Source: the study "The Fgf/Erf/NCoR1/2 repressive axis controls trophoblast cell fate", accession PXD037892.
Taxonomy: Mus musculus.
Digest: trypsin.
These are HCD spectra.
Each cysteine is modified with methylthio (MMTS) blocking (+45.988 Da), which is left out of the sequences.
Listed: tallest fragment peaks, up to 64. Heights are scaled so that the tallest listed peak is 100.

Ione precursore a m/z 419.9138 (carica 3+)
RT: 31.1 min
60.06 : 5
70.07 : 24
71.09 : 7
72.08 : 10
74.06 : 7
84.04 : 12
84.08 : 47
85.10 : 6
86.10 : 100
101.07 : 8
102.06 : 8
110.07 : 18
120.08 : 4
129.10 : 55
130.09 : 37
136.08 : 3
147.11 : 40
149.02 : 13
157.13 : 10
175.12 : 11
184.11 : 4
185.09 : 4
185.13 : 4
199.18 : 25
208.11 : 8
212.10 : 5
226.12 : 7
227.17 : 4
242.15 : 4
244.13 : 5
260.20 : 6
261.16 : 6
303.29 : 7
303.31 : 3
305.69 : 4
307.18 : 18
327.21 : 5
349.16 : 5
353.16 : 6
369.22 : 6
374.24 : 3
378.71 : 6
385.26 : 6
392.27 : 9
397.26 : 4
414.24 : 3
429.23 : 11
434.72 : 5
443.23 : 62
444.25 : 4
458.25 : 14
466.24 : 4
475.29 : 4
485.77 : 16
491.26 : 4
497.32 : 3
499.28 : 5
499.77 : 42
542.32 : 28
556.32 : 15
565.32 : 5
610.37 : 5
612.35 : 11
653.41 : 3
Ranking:
#1 RTVNREELLK (prob. 0.90)
Modified residues: none
Chemical formula: C53H96N18O17
Theoretical neutral mass: 1256.7201 Da
Matched intensity: 62%
Bonds covered: 4 of 9
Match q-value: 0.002
Source protein: E3 ubiquitin-protein ligase TRIP12 (Trip12, G5E870)
Order not shown by the fragments: R1-E6
Interpreted peaks:
- 86.10: imm. L/I
- 443.23: b7(2+)
- 129.10: y1-H2O
- 84.08: imm. K-NH3
- 499.77: b8(2+)
- 147.11: y1
- 130.09: y1-NH3
- 542.32: y9-H2O(2+)
- 199.18: int. LL-CO
- 556.32: b9(2+)
- 84.04: imm. E-H2O
- 72.08: imm. V
- 102.06: imm. E
- 74.06: y1(2+)
- 260.20: y2
- 378.71: b6(2+)
- 434.72: b7-NH3(2+)
- 227.17: int. LL
- 491.26: b8-NH3(2+)
- 414.24: precursor-NH3(3+)